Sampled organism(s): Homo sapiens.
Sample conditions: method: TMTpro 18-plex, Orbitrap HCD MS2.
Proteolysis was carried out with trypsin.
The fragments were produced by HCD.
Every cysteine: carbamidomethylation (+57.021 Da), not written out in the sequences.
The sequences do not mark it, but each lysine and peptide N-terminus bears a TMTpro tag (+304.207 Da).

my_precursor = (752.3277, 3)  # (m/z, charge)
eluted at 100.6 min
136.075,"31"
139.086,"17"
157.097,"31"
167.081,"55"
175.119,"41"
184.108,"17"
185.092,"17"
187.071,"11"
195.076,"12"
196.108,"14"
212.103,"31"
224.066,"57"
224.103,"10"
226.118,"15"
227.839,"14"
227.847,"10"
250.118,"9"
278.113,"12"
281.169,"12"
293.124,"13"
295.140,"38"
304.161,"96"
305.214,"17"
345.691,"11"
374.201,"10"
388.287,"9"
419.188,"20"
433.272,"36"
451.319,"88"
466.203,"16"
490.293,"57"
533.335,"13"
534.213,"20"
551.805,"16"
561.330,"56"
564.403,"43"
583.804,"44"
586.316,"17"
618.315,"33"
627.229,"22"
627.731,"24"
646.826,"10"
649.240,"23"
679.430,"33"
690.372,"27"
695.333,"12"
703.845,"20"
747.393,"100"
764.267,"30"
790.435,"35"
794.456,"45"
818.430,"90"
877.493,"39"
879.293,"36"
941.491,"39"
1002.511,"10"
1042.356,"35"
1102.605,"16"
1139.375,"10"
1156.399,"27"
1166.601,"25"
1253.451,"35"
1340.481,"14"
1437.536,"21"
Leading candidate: QGAEGAPSPNYDDDDDER - high, 99%
PTMs: only the fixed ones; Elemental formula: C85[13C]7H136N24[15N]2O40; Theoretical neutral mass: 2253.9583 Da; Mass error: +1.3 ppm; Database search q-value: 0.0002; Measured neutral mass: 2253.961 Da; Residues whose order the peaks leave open: none
Peak labels: {"imm Y": 136.08, "int. PS-CO": 157.10, "int. PS-H2O": 167.08, "y1": 175.12, "int. PN-CO": 184.11, "int. PS": 185.09, "int. EG": 187.07, "int. PN": 212.10, "int. GAP": 226.12, "int. NY-CO": 250.12, "int. NY": 278.11, "y2": 304.16, "tag ion": 305.21, "y3": 419.19, "b1": 433.27, "b2": 490.29, "a3": 533.34, "y4": 534.21, "b3": 561.33, "y10++": 627.23, "y10++ 13C": 627.73, "y5": 649.24, "b4": 690.37, "b5": 747.39, "y6": 764.27, "a6": 790.44, "b6": 818.43, "y7": 879.29, "b8": 1002.51, "y8": 1042.36, "y9-NH3": 1139.38, "y9": 1156.40, "y10": 1253.45, "y11": 1340.48, "y12": 1437.54}